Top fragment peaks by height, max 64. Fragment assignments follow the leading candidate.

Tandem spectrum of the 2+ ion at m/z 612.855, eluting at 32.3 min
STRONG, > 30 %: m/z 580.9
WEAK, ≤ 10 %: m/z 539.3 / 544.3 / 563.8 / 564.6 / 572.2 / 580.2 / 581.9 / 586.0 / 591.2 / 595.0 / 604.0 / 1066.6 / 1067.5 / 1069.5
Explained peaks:
- 604.0: precursor-H2O++
Ranking:
* [TMT6plex]-SNLM[Oxidation]GTK[TMT6plex]: toss-up

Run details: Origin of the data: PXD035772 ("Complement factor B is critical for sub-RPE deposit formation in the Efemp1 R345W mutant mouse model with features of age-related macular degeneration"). The biological material was derived from Mus musculus. The proteins had been digested by trypsin. The peptide ions were fragmented by CID; the mass spectrometer was Orbitrap Fusion Lumos. MS2 resolution: low (0.5 m/z tolerance).